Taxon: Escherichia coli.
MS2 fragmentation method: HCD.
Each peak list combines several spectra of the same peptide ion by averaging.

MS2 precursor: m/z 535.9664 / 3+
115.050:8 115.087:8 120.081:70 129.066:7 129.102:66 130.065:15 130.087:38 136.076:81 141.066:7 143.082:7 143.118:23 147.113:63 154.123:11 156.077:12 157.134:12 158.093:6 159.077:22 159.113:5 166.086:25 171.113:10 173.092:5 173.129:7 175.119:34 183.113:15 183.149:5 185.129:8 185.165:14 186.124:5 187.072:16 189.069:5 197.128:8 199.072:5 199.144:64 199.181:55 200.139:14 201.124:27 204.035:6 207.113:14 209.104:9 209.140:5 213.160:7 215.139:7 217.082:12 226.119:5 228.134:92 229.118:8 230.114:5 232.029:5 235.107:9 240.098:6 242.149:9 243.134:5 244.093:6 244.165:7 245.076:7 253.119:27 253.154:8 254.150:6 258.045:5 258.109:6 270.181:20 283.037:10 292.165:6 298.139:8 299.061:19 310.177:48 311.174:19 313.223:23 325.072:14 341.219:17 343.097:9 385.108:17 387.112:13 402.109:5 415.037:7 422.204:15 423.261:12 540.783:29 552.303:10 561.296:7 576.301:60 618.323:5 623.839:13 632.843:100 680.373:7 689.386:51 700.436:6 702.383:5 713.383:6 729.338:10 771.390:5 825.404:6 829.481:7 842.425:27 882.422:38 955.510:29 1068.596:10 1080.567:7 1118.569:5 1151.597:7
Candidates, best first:
#1 GGLILAK[+71.0371]GGSEELYK: 99%
Modified residues: propionamide on K7
Chemical formula: C72H120N18O23
Bonds covered: 9 of 14
From protein: Serine hydroxymethyltransferase (glyA, P0A825)
Residues: 236-250
Stretches of unproven order: L5-K7, G9-E11
Peaks accounted for:
- 115.050: b2+
- 129.102: y1-H2O+
- 130.087: y1-NH3+
- 136.076: immonium Y
- 147.113: y1+
- 200.139: a3+
- 228.134: b3+
- 292.165: y2-H2O+
- 310.177: y2+
- 313.223: a4+
- 341.219: b4+
- 423.261: y3+
- 552.303: y4+
- 825.404: y7+
- 882.422: y8+